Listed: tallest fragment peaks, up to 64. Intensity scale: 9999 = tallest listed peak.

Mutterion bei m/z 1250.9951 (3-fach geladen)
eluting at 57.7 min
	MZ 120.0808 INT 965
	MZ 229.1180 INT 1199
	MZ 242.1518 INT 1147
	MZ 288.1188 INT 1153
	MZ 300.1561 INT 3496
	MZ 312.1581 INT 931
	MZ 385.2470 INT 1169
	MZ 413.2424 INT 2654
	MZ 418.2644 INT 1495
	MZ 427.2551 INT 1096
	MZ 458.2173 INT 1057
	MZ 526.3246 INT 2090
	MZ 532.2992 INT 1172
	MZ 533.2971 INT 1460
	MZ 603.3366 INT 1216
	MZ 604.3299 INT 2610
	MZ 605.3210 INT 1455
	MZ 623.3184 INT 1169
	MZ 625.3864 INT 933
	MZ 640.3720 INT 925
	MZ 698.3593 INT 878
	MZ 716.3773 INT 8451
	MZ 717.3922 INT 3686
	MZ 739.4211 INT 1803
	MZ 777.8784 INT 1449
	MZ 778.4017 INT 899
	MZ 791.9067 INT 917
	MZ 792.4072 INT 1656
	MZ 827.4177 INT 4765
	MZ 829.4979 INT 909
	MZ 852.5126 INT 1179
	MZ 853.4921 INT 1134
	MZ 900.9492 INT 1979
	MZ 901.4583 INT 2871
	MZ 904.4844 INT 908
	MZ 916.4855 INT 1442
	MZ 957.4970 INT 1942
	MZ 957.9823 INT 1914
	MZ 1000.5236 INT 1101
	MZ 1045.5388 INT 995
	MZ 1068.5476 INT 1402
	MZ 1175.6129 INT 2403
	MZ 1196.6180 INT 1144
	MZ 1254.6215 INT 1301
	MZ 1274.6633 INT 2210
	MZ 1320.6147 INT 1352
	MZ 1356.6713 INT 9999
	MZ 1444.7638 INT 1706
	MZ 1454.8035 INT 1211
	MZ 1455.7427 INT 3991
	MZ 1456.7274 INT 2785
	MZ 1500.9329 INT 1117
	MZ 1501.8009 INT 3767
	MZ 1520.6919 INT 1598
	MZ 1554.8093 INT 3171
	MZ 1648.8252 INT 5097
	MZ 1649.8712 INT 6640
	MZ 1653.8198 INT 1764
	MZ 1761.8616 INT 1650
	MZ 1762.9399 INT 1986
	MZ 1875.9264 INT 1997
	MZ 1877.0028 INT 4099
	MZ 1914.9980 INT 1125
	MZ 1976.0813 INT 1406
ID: SEAVAQVFVHGESLQAFLIAVVVPDVESLPSWAQK
Match probability: 90%
Other contenders: n/a
Modified residues: none; Chemical formula: C173H268N42O51; Monoisotopic mass: 3749.9669 Da; Mass error: -0.9 ppm; Explained intensity: 42%; From protein: Long-chain-fatty-acid--CoA ligase 1 (Acsl1, P41216); Protein positions: 581-615; Taxon: Mus musculus; Precursor neutral mass: 3749.963 Da
Assignments: imm F (120.0808), int. AVA (242.1518), b3 (288.1188), int. EAV (300.1561), int. VPD (312.1581), b5 (458.2173), y6-18 (698.3593), y6 (716.3773), b15^2 (791.9067), b15^2+i (792.4072), b16^2 (827.4177), b17^2 (900.9492), b17^2+i (901.4583), y8 (916.4855), b18^2 (957.4970), y9 (1045.5388), b10 (1068.5476), b12 (1254.6215), y12 (1356.6713), y13 (1455.7427), y14 (1554.8093), b16 (1653.8198)

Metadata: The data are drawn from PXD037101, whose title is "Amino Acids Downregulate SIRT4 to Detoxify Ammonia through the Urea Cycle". This sample is of Mus musculus origin. The proteins underwent trypsin digestion. The peptide ions were fragmented by HCD; the mass spectrometer was Orbitrap Fusion Lumos.